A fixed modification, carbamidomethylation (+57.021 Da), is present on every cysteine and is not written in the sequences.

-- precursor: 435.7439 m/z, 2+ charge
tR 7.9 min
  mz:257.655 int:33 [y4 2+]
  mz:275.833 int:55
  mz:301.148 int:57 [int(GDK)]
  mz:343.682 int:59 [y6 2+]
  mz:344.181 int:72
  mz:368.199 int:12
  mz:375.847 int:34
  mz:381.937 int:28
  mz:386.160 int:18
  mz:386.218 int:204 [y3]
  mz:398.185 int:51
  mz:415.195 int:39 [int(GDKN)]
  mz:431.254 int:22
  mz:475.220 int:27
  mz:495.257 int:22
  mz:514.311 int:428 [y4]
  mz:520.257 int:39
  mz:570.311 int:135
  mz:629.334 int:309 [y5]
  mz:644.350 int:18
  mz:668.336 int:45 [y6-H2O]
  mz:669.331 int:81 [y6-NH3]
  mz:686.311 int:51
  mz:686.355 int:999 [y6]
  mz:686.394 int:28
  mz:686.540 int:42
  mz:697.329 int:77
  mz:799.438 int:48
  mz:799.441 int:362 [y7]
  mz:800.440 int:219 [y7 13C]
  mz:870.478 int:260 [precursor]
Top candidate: ALGDKNPR (confident, 99%)
PTMs: none; Calculated monoisotopic mass: 869.4719 Da; Mass error: +1.5 ppm; Explained intensity: 80%; Backbone bonds with an ion: 5 of 7; Source protein: Uncharacterized protein (CCNA_00712, A0A0H3C642)

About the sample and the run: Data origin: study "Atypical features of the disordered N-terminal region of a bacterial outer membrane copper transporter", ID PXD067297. The analysed material came from Caulobacter vibrioides NA1000. Experimental condition: strain: NA1000; medium: PYE. Enzyme: trypsin. Acquisition instrument: timsTOF Pro.